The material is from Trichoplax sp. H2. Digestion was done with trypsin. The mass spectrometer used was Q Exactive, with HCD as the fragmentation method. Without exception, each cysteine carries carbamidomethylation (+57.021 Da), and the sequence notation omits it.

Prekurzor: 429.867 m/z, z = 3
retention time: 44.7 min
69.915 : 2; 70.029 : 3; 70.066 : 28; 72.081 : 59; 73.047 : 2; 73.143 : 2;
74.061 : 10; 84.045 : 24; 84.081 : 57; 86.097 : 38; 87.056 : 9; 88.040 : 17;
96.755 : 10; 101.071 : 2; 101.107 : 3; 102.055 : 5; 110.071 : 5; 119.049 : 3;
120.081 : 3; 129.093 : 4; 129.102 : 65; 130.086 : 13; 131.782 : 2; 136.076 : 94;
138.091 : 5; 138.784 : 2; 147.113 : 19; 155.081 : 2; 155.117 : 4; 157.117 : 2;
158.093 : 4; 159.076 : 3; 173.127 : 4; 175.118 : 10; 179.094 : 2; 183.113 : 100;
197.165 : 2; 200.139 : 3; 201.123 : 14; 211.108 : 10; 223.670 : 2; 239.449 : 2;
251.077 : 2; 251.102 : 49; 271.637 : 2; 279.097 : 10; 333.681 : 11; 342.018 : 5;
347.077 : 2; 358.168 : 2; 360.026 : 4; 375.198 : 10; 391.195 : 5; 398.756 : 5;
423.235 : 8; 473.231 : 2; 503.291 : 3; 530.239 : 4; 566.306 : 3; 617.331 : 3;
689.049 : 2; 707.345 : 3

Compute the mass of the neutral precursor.
Evaluating 3 × (m/z − 1.00728) gives 1286.579 Da.

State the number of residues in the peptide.
Number of residues: 10.

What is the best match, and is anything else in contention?
EVDYDYKNNK
Assignment confidence: 99%

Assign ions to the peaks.
72.081 imm(V) | 74.061 y1 2+ | 84.045 imm(E-H2O) | 84.081 imm(K-NH3) | 87.056 imm(N) | 88.040 imm(D) | 101.107 imm(K) | 102.055 a1 | 129.102 y1-H2O | 130.086 y1-NH3 | 136.076 imm(Y) | 147.113 y1 | 201.123 a2 | 211.108 b2-H2O | 333.681 y5 2+ | 358.168 y3-NH3 | 375.198 y3 | 391.195 y6 2+ | 503.291 y4 | 530.239 y8 2+

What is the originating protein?
RNA-binding protein 15B (TRIADDRAFT_56787, B3RWL0, Trichoplax adhaerens), residues 365 to 374.